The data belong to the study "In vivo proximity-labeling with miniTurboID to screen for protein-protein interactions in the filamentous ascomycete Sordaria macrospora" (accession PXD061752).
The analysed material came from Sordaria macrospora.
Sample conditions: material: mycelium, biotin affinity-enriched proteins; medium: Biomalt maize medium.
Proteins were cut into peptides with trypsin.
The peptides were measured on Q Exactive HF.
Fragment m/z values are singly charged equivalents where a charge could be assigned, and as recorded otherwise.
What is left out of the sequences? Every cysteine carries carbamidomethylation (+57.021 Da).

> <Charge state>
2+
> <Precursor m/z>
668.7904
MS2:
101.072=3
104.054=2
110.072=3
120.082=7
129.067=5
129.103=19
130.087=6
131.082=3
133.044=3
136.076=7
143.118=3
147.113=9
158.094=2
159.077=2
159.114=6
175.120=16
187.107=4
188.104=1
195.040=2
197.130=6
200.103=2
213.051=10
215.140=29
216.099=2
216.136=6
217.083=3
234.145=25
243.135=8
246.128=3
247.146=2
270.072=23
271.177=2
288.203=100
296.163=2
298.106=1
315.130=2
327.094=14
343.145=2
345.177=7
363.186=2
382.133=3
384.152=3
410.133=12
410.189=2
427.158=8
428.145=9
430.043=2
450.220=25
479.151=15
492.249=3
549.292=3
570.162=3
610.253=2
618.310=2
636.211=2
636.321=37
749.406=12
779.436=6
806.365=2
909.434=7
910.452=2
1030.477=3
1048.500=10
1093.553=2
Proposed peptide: DN[-17.0265]GGTCISVSESK
Posterior probability: 75%
Not ruled out: none of these, 25%
Precursor neutral mass: 1335.566 Da
Marked peaks:
y1: 147.113
y2: 234.145
y3: 363.186
y4: 450.220
y5: 549.292
y6: 636.321
y7: 749.406
y8: 909.434
b2: 213.051
b3: 270.072
b4: 327.094
b5: 428.145
y1-H2O: 129.103
y1-NH3: 130.087
y2-H2O: 216.136
y3-H2O: 345.177
y6-H2O: 618.310
b2-H2O: 195.040
b5-H2O: 410.133
b6-H2O: 570.162
int(GT-CO): 131.082
int(GT): 159.077
int(SV-CO): 159.114
int(SV): 187.107
int(GGT): 216.099
int(SE): 217.083
imm C(cam): 133.044